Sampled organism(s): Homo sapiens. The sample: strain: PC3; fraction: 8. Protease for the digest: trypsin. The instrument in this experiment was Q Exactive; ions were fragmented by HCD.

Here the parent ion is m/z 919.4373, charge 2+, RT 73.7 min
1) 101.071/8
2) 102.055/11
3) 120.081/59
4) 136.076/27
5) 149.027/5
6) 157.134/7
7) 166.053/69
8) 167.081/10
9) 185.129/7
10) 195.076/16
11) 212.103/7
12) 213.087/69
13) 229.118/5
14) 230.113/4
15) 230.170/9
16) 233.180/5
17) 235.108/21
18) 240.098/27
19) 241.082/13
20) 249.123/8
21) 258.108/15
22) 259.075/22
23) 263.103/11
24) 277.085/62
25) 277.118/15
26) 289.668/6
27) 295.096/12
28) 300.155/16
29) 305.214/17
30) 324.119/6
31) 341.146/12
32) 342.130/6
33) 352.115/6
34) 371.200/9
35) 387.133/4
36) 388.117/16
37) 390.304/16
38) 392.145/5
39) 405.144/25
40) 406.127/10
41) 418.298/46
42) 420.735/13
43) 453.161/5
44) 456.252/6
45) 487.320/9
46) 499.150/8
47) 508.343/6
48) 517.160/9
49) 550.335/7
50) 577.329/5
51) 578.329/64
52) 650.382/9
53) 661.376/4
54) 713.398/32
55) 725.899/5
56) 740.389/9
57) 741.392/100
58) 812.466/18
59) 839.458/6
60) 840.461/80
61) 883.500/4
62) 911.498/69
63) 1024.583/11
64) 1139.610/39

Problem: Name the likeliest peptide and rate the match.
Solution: [TMTpro]-LC[Carbamidomethyl]YVALDFEQEM[Oxidation] (near certain, 99%)

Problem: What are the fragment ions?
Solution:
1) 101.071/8 immonium Q
2) 102.055/11 immonium E
3) 120.081/59 immonium F
4) 136.076/27 immonium Y
5) 149.027/5 ?
6) 157.134/7 internal AL-CO
7) 166.053/69 y_1
8) 167.081/10 ?
9) 185.129/7 internal AL
10) 195.076/16 ?
11) 212.103/7 ?
12) 213.087/69 ?
13) 229.118/5 internal LD
14) 230.113/4 internal EQ-CO
15) 230.170/9 ?
16) 233.180/5 ?
17) 235.108/21 internal DF-CO
18) 240.098/27 internal EQ-H2O
19) 241.082/13 ?
20) 249.123/8 internal FE-CO
21) 258.108/15 internal EQ
22) 259.075/22 ?
23) 263.103/11 internal DF
24) 277.085/62 y_2-H2O
25) 277.118/15 internal FE
26) 289.668/6 ?
27) 295.096/12 y_2
28) 300.155/16 internal ALD
29) 305.214/17 whole tag
30) 324.119/6 ?
31) 341.146/12 ?
32) 342.130/6 ?
33) 352.115/6 ?
34) 371.200/9 ?
35) 387.133/4 ?
36) 388.117/16 ?
37) 390.304/16 a_1
38) 392.145/5 internal DFE
39) 405.144/25 y_3-H2O
40) 406.127/10 y_3-NH3
41) 418.298/46 b_1
42) 420.735/13 ?
43) 453.161/5 ?
44) 456.252/6 ?
45) 487.320/9 ?
46) 499.150/8 ?
47) 508.343/6 ?
48) 517.160/9 ?
49) 550.335/7 a_2
50) 577.329/5 ?
51) 578.329/64 b_2
52) 650.382/9 ?
53) 661.376/4 ?
54) 713.398/32 a_3
55) 725.899/5 ?
56) 740.389/9 ?
57) 741.392/100 b_3
58) 812.466/18 a_4
59) 839.458/6 ?
60) 840.461/80 b_4
61) 883.500/4 a_5
62) 911.498/69 b_5
63) 1024.583/11 b_6
64) 1139.610/39 b_7